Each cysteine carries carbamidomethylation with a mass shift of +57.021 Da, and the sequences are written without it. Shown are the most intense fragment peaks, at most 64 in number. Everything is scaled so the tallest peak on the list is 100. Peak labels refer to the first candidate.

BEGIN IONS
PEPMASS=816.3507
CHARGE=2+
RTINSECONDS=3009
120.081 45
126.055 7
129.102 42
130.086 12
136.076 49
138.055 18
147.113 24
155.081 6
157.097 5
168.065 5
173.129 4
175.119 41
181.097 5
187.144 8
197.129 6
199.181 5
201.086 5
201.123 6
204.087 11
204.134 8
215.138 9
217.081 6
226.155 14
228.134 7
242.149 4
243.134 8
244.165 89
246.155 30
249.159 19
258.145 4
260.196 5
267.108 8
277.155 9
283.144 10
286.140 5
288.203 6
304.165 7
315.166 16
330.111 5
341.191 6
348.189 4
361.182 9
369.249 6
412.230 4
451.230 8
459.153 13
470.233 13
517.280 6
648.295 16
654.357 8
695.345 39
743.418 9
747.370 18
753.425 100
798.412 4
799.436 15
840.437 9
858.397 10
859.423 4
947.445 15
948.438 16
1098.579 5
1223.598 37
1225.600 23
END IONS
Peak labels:
y1: 147.113
y2: 204.134
y4: 470.233
y6: 695.345
b2: 157.097
b3: 304.165
y1-17: 130.086
y3-18: 315.166
a2: 129.102
immonium F: 120.081
immonium Y: 136.076
Match: GVFYCM(+15.99)YPQHEGK
Certainty: 0.99
Other contenders: nothing close
Monoisotopic mass: 1630.6908 Da | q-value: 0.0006 | Protein: Prolyl endopeptidase (W8GKU3) | Taxon: Schistosoma mansoni | Precursor neutral mass: 1630.687 Da

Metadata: Sample species: Schistosoma mansoni. The sample: material: male head; time: adult, 45 days after mouse infection; sex: male. The proteins were cleaved with trypsin.